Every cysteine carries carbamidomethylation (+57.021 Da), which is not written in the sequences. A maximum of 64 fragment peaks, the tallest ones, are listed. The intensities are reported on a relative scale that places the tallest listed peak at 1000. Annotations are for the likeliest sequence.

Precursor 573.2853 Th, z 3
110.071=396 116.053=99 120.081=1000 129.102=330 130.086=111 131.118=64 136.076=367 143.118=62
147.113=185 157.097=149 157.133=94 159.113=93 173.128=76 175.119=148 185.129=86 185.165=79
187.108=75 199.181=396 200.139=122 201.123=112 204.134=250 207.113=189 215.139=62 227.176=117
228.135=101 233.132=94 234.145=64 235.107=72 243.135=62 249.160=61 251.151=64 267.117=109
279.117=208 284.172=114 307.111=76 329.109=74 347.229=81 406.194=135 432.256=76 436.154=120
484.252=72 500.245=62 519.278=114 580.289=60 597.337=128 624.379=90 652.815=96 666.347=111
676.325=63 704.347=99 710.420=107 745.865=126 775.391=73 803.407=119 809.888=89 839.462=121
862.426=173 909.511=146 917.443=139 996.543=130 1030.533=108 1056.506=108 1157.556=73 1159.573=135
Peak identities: 147.113 is y1 +K | 204.134 is y2 +G | 406.194 is y4 +SD | 519.278 is y5 +L | 666.347 is y6 +F | 803.407 is y7 +H | 917.443 is y8 +N | 1030.533 is y9 +I | 1159.573 is y10 +E | 580.289 is y10^2 | 809.888 is y15^2 | 157.097 is b2 +VG | 130.086 is y1-NH3 | 187.108 is y2-NH3 | 129.102 is a2 | 173.128 is internal-SL-CO | 200.139 is internal-IN-CO | 201.123 is internal-SL | 215.139 is internal-LE-CO | 228.135 is internal-IN | 243.135 is internal-LE | 110.071 is H immonium | 120.081 is F immonium
Proposed peptide: VGDSSLEINHFLSDGK
Confidence: 99%
Modifications: none | Elemental formula: C74H116N20O27 | Theoretical neutral mass: 1716.8319 Da | Taxon: Dehalobacter restrictus | Peptide ends: one end was not made by the enzyme

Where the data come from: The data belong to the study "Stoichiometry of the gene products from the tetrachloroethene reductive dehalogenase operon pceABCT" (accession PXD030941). The biological material was derived from Dehalobacter restrictus. Peptides were produced with trypsin as the protease. MS instrument: Orbitrap Exploris 480 | fragmentation: HCD.